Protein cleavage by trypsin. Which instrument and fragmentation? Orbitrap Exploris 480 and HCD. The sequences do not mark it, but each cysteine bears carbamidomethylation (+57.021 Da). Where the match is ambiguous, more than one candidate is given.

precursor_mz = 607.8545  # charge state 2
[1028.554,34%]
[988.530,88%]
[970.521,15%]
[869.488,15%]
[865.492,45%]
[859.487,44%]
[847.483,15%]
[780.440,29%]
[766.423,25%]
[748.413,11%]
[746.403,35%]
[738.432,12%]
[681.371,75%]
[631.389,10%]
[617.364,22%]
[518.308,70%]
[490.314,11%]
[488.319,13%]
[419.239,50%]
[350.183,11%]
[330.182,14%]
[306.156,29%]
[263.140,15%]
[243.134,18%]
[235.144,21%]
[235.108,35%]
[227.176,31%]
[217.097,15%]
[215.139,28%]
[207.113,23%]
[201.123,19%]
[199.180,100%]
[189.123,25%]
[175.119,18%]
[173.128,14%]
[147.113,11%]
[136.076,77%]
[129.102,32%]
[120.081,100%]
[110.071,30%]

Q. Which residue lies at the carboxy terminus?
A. R, that is, arginine.

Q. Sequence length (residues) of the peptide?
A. The peptide is 10 residues long.

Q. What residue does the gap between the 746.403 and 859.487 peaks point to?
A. The gap equals 113.084 and corresponds to leucine or isoleucine (L/I), which has a residue mass of 113.084.

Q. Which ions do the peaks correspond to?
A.
y1 175.119
y4 488.319
y5 617.364
y6 746.403
y7 859.487
y8 988.530
b2 227.176
y8-H2O 970.521
a2 199.180

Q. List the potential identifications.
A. LIELEEIISR
Confidence: near certain

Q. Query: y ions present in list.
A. y1, y4, y5, y6, y7 and y8.

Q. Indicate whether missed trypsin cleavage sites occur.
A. None were missed.

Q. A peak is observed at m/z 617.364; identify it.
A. The ion at m/z 617.364 is y5, corresponding to the last 5 residues (EIISR), charge 1+.